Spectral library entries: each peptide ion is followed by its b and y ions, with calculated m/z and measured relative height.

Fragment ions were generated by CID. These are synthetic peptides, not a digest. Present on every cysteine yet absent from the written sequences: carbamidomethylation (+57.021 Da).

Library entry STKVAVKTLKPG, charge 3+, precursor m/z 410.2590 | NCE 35
928.583 / 4 "b9";
912.588 / 2 "y9";
813.519 / 2 "y8";
742.482 / 2 "y7";
714.451 / 20 "b7";
643.414 / 13 "y6";
586.356 / 67 "b6";
577.369 / 4 "b11++";
571.369 / 11 "y11++";
528.842 / 43 "b10++";
520.845 / 100 "y10++";
515.319 / 87 "y5";
487.287 / 22 "b5";
464.795 / 4 "b9++";
456.797 / 50 "y9++";
416.250 / 9 "b4";
414.271 / 22 "y4";
371.745 / 11 "y7++";
357.729 / 24 "b7++";
322.211 / 30 "y6++";
317.182 / 7 "b3";
301.187 / 22 "y3";
293.682 / 7 "b6++";
258.163 / 20 "y5++";
244.147 / 2 "b5++";
189.087 / 15 "b2";
173.092 / 46 "y2";
159.095 / 2 "b3++";
151.097 / 2 "y3++"

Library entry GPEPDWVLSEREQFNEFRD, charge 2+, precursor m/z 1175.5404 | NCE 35
1913.866 / 6 "b16";
1523.713 / 2 "b13";
1395.654 / 4 "b12";
1266.611 / 2 "b11";
1240.571 / 3 "y9";
1147.030 / 3 "y18++";
1109.022 / 24 "b18++";
1098.503 / 11 "y17++";
1084.469 / 4 "y8";
1033.982 / 59 "y16++";
985.456 / 3 "y15++";
981.468 / 1 "b9";
957.437 / 1 "b16++";
955.427 / 7 "y7";
927.942 / 100 "y14++";
894.436 / 1 "b8";
834.902 / 1 "y13++";
827.368 / 2 "y6";
785.368 / 1 "y12++";
620.789 / 2 "y9++";
566.257 / 1 "y4";
437.214 / 4 "y3"

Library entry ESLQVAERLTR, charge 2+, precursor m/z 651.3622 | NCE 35
1172.675 / 2 "y10";
1127.605 / 14 "b10";
1026.558 / 10 "b9";
913.474 / 8 "b8";
844.500 / 6 "y7";
757.373 / 6 "b7";
745.432 / 12 "y6";
674.394 / 2 "y5";
628.330 / 16 "b6";
586.841 / 100 "y10++";
564.306 / 4 "b10++";
557.293 / 4 "b5";
545.352 / 24 "y4";
486.783 / 12 "y8++";
458.225 / 2 "b4";
457.241 / 4 "b8++";
389.251 / 16 "y3";
373.219 / 4 "y6++";
330.166 / 4 "b3";
276.167 / 6 "y2";
217.082 / 2 "b2"

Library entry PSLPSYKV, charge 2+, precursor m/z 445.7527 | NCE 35
793.445 / 16 "y7";
773.419 / 10 "b7";
706.413 / 26 "y6";
645.324 / 18 "b6";
593.329 / 100 "y5";
496.277 / 4 "y4";
482.261 / 2 "b5";
409.245 / 5 "y3";
397.226 / 1 "y7++";
395.229 / 3 "b4";
387.213 / 11 "b7++";
353.710 / 5 "y6++";
298.176 / 20 "b3";
297.168 / 2 "y5++";
246.181 / 9 "y2";
185.092 / 17 "b2"

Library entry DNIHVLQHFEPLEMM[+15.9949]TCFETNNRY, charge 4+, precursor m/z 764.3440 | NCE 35
1245.050 / 1 "b20++";
1233.601 / 11 "b10";
1204.505 / 4 "y9";
1194.526 / 8 "b19++";
1130.005 / 8 "b18++";
1117.969 / 1 "y17++";
1104.558 / 7 "b9";
1103.458 / 6 "y8";
1056.471 / 49 "b17++";
1049.439 / 3 "y16++";
980.447 / 3 "y23+++";
976.456 / 26 "b16++";
975.905 / 13 "y15++";
958.432 / 100 "b23+++";
957.490 / 4 "b8";
943.427 / 38 "y7";
942.433 / 6 "y22+++";
925.932 / 32 "b15++";
911.384 / 6 "y14++";
906.398 / 18 "b22+++";
904.738 / 8 "y21+++";
868.384 / 8 "b21+++";
862.857 / 13 "y13++";
859.052 / 7 "y20+++";
852.414 / 52 "b14++";
830.369 / 34 "b20+++";
826.029 / 4 "y19+++";
820.431 / 8 "b7";
806.315 / 4 "y12++";
796.358 / 44 "y6";
786.894 / 31 "b13++";
753.673 / 10 "b18+++";
745.648 / 17 "y17+++";
741.794 / 17 "y11++";
722.373 / 26 "b12++";
704.650 / 15 "b17+++";
692.373 / 12 "b6";
676.274 / 6 "y10++";
667.316 / 47 "y5";
665.831 / 35 "b11++";
651.306 / 72 "b16+++";
617.624 / 44 "b15+++";
617.304 / 25 "b10++";
602.756 / 6 "y9++";
579.289 / 6 "b5";
568.612 / 5 "b14+++";
566.268 / 25 "y4";
552.783 / 10 "b9++";
524.932 / 2 "b13+++";
481.917 / 3 "b12+++";
480.220 / 2 "b4";
479.249 / 6 "b8++";
472.217 / 7 "y7++";
452.225 / 12 "y3";
444.223 / 1 "b11+++";
411.872 / 3 "b10+++";
410.719 / 2 "b7++";
398.683 / 4 "y6++";
368.858 / 2 "b9+++";
343.161 / 2 "b3";
338.182 / 5 "y2";
334.162 / 3 "y5++";
283.638 / 2 "y4++";
230.077 / 1 "b2";
226.616 / 1 "y3++"

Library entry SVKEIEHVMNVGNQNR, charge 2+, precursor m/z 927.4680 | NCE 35
1679.817 / 4 "b15";
1667.828 / 1 "y14";
1565.774 / 5 "b14";
1539.733 / 7 "y13";
1437.715 / 5 "b13";
1410.691 / 33 "y12";
1323.673 / 5 "b12";
1297.607 / 52 "y11";
1266.651 / 45 "b11";
1168.564 / 100 "y10";
1167.583 / 21 "b10";
1053.540 / 40 "b9";
1031.505 / 59 "y9";
932.437 / 35 "y8";
922.499 / 5 "b8";
883.952 / 47 "y15++";
840.412 / 5 "b15++";
834.418 / 75 "y14++";
823.431 / 32 "b7";
801.396 / 48 "y7";
783.391 / 3 "b14++";
770.370 / 24 "y13++";
719.361 / 4 "b13++";
705.849 / 4 "y12++";
687.353 / 28 "y6";
686.372 / 19 "b6";
662.340 / 3 "b12++";
633.829 / 1 "b11++";
588.285 / 53 "y5";
584.786 / 8 "y10++";
584.295 / 1 "b10++";
557.329 / 12 "b5";
531.263 / 9 "y4";
527.273 / 3 "b9++";
444.245 / 15 "b4";
417.220 / 5 "y3";
315.203 / 3 "b3";
289.162 / 4 "y2"

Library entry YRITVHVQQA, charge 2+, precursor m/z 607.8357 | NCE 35
997.558 / 36 "b8";
895.500 / 7 "y8";
869.499 / 74 "b7";
782.416 / 4 "y7";
770.431 / 43 "b6";
681.368 / 7 "y6";
633.372 / 34 "b5";
582.299 / 35 "y5";
563.312 / 100 "b9++";
534.303 / 11 "b4";
526.304 / 4 "y9++";
499.283 / 93 "b8++";
448.253 / 1 "y8++";
445.241 / 7 "y4";
435.253 / 18 "b7++";
433.256 / 3 "b3";
391.711 / 14 "y7++";
385.719 / 20 "b6++";
346.172 / 10 "y3";
320.172 / 5 "b2";
218.114 / 8 "y2"

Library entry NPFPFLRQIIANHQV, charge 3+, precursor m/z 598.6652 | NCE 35
840.473 / 2 "y14++";
838.955 / 1 "b14++";
794.452 / 2 "y7";
791.946 / 19 "y13++";
774.925 / 5 "b13++";
718.412 / 100 "y12++";
681.368 / 8 "y6";
669.886 / 5 "y11++";
568.284 / 8 "y5";
557.314 / 5 "b9++";
539.809 / 9 "y9++";
500.772 / 2 "b8++";
497.247 / 3 "y4";
456.224 / 2 "b4";
436.742 / 1 "b7++";
383.204 / 1 "y3";
359.171 / 10 "b3";
341.188 / 5 "y6++";
246.145 / 1 "y2";
212.103 / 2 "b2"

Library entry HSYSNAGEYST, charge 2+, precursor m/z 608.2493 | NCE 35
1096.433 / 6 "b10";
1009.401 / 27 "b9";
846.338 / 31 "b8";
717.295 / 3 "b7";
660.274 / 7 "b6";
627.262 / 3 "y6";
556.225 / 7 "y5";
548.720 / 100 "b10++";
505.204 / 19 "b9++";
499.203 / 3 "y4";
475.194 / 1 "b4";
370.161 / 9 "y3";
207.098 / 6 "y2"

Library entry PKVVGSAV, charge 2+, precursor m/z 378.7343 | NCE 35
659.409 / 14 "y7";
639.382 / 100 "b7";
568.345 / 38 "b6";
531.314 / 14 "y6";
481.313 / 10 "b5";
432.245 / 13 "y5";
424.292 / 69 "b4";
333.177 / 30 "y4";
325.223 / 24 "b3";
320.195 / 50 "b7++";
276.155 / 5 "y3";
226.155 / 20 "b2";
189.123 / 34 "y2";
118.086 / 22 "y1"

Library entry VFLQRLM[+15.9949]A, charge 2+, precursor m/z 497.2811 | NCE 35
894.487 / 6 "y7";
757.472 / 20 "b6";
747.418 / 100 "y6";
644.388 / 13 "b5";
634.334 / 40 "y5";
506.276 / 18 "y4";
488.287 / 34 "b4";
452.757 / 63 "b7++";
447.747 / 17 "y7++";
379.240 / 2 "b6++";
374.213 / 32 "y6++";
360.228 / 13 "b3";
350.174 / 11 "y3";
247.144 / 46 "b2";
237.090 / 10 "y2"

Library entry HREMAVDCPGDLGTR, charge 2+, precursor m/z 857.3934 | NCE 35
1420.620 / 4 "y13";
1291.577 / 3 "y12";
1268.515 / 44 "b11";
1160.536 / 2 "y11";
999.414 / 2 "b8";
990.431 / 3 "y9";
875.404 / 60 "y8";
839.383 / 100 "b7";
788.864 / 2 "y14++";
724.356 / 3 "b6";
715.373 / 5 "y7";
691.303 / 2 "b12++";
625.287 / 1 "b5";
618.321 / 1 "y6";
446.272 / 39 "y4";
294.167 / 2 "b2"